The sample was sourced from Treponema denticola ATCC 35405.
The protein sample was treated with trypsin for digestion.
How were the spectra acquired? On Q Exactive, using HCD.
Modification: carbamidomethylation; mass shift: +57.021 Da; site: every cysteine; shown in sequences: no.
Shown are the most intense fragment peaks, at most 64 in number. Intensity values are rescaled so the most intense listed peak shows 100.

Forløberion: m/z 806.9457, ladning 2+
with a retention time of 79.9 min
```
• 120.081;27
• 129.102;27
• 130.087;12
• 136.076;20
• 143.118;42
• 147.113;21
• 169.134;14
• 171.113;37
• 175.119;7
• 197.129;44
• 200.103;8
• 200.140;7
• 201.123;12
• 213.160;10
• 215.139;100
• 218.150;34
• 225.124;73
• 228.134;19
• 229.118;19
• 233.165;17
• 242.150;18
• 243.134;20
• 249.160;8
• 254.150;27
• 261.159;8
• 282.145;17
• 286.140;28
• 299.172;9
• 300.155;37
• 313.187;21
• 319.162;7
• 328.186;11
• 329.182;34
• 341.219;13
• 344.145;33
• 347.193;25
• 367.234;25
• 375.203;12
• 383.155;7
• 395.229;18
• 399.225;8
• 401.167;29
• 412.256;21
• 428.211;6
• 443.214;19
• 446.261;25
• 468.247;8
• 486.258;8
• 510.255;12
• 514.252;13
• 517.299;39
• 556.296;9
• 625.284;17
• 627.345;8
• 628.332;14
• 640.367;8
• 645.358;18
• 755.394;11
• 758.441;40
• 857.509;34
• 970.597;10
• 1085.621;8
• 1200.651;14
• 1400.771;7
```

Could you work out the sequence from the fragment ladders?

Converting the precursor at m/z 806.9457 (2+) to neutral mass gives 1611.877 Da.

Reading from the C-terminal end, the y series starts at water plus a proton (19.018):
y1 147.113: +128.095 = K
y2 218.150: +71.037 = A
y3 347.193: +129.043 = E
y4 446.261: +99.068 = V
y5 517.299: +71.038 = A
y6 645.358: +128.059 = Q
y7 758.441: +113.083 = L/I
y8 857.509: +99.068 = V
y9 970.597: +113.088 = L/I
y10 1085.621: +115.024 = D
y11 1200.651: +115.030 = D
Mass difference, last y ion to MH+: 412.23 = a gap, not read here

b-ion series, N-terminus onward, starting at 1.007 (a proton):
b2 243.134: +242.127 = maybe E + L/I, or K + N; order not shown
b3 300.155: +57.021 = G

Across the two ladders, b 300.155 to the complement of y 1200.651: 113.09 = L/I

So far the sequence reads [gap 242.127]GLDDLVLQAVEAK, with masses in place of the unread parts. I and L are not distinguished.

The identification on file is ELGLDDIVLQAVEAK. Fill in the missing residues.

- EL: calculated 242.127, observed 242.127
Whole peptide: calculated 1611.872 Da, measured 1611.877.

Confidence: 0.99
Annotation: 147.113 [y1], 218.150 [y2], 347.193 [y3], 446.261 [y4], 517.299 [y5], 645.358 [y6], 758.441 [y7], 857.509 [y8], 970.597 [y9], 1085.621 [y10], 1200.651 [y11], 243.134 [b2], 300.155 [b3], 129.102 [y1-H2O], 130.087 [y1-NH3], 200.140 [y2-H2O], 201.123 [y2-NH3], 329.182 [y3-H2O], 627.345 [y6-H2O], 628.332 [y6-NH3], 225.124 [b2-H2O], 282.145 [b3-H2O], 395.229 [b4-H2O], 510.255 [b5-H2O], 625.284 [b6-H2O], 215.139 [a2], 143.118 [internal-LG-CO], 171.113 [internal-LG], 200.103 [internal-QA], 213.160 [internal-IV], 229.118 [internal-LD], 242.150 [internal-LQ], 286.140 [internal-GLD], 299.172 [internal-QAV], 313.187 [internal-LQA], 328.186 [internal-DIV], 341.219 [internal-VLQ], 344.145 [internal-LDD], 399.225 [internal-LGLD], 401.167 [internal-GLDD], 412.256 [internal-VLQA], 428.211 [internal-QAVE], 443.214 [internal-DDIV]